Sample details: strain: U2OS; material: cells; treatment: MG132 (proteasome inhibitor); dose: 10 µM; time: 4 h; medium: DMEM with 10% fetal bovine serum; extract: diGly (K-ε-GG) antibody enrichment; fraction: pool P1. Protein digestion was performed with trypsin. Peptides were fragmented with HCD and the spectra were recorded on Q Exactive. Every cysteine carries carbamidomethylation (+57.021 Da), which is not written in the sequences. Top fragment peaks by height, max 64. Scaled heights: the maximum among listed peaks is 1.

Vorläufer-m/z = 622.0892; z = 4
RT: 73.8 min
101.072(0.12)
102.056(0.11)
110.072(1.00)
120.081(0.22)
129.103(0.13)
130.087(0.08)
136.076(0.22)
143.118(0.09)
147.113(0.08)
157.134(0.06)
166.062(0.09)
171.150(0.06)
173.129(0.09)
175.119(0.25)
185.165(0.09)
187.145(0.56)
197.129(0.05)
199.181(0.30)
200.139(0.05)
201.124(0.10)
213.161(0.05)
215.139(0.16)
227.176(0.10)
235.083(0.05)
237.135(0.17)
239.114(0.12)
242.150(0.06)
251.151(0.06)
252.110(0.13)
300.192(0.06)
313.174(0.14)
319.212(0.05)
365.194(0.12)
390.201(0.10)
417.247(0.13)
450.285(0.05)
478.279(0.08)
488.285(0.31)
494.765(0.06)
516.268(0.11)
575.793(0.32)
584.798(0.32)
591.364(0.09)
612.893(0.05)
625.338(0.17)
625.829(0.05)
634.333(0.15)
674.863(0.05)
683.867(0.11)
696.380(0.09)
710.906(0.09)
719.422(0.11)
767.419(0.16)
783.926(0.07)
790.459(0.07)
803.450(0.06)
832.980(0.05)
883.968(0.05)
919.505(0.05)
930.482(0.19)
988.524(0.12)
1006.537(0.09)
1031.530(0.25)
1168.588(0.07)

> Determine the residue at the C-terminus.
Arginine, symbol R.

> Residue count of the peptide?
22 residues long.

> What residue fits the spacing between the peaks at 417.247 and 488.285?
For a gap of 71.038, the match is alanine (A), with residue mass 71.037.

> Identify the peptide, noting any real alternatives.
{"LINHLQAESIVVHTYAAHALER": "99%"}

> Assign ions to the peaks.
- immonium H, 110.072
- y(10)++, 584.798
- y(10)-H2O++, 575.793
- y(4)+, 488.285
- a(2)+, 199.181
- y(9)+, 1031.530
- y(1)+, 175.119
- immonium Y, 136.076
- y(8)+, 930.482
- y(5)+, 625.338
- internal-VH, 237.135
- y(7)+, 767.419
- y(11)++, 634.333
- y(5)++, 313.174
- internal-NH, 252.110
- y(3)+, 417.247
- internal-HT, 239.114
- b(9)-H2O+, 988.524
- immonium Q, 101.072
- internal-INH, 365.194
- b(6)+, 719.422
- immonium E, 102.056
- y(9)++, 516.268
- y(12)++, 683.867
- internal-SI, 201.124
- y(10)+++, 390.201
- b(2)+, 227.176
- internal-SI-CO, 173.129
- b(9)+, 1006.537
- y(6)+, 696.380
- internal-IV-CO, 185.165
- b(5)+, 591.364
- b(4)+, 478.279
- y(14)++, 783.926
- y(10)+, 1168.588
- b(7)+, 790.459
- internal-SIV, 300.192
- internal-HL, 251.151
- internal-LQ, 242.150
- b(9)-H2O++, 494.765
- internal-IV, 213.161
- a(4)+, 450.285
- b(8)+, 919.505
- y(12)-H2O++, 674.863
- y(16)++, 883.968

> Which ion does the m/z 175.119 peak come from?
Ion y(1)+ is the peak at m/z 175.119: the last residue (R), charge 1+.